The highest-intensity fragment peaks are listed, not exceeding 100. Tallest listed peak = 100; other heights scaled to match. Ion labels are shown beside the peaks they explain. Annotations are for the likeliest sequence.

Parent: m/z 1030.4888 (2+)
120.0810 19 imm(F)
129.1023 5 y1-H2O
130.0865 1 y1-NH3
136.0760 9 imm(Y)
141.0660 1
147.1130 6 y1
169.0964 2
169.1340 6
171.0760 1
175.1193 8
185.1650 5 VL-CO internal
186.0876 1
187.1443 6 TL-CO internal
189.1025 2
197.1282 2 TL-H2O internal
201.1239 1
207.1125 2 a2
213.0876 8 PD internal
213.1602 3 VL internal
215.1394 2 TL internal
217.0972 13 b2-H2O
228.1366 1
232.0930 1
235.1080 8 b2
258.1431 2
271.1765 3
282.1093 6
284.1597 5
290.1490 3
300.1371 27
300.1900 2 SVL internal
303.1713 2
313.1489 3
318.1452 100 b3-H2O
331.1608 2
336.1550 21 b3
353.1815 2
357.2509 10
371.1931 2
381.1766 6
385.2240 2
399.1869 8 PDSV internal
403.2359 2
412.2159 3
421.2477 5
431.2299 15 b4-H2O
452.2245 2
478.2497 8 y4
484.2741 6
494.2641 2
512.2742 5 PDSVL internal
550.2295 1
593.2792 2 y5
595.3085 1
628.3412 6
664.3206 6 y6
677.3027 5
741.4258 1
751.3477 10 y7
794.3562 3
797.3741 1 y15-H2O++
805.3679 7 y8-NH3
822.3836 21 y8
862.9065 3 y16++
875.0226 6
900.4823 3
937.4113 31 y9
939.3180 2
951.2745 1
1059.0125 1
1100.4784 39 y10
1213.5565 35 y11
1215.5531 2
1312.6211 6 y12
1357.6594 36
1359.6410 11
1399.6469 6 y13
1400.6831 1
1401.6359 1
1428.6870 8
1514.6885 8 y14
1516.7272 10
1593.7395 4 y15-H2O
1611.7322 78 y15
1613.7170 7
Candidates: {"FSTLPDSVLYDASADETTK": "secure, 99%"}
Molecular formula: C90H138N20O35 | Precursor error: -0.1 ppm | Bond coverage: 15 of 18 | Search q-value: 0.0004 | Protein match: Eukaryotic translation initiation factor 5, putative (Tb10.70.4880, Q38BW8) | Residues: 275-293 | Protein's organism: Trypanosoma brucei | Precursor neutral mass: 2058.963 Da | Order not shown by the fragments: F1-S2, E16-T18

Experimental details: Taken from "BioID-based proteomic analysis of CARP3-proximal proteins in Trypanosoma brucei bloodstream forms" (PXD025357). The sample was taken from Trypanosoma brucei. Recorded for this sample: material: cells; time: bloodstream form. The proteins underwent trypsin digestion. Run on Q Exactive. Fragment peaks have been charge-reduced to 1+ wherever their charge could be determined.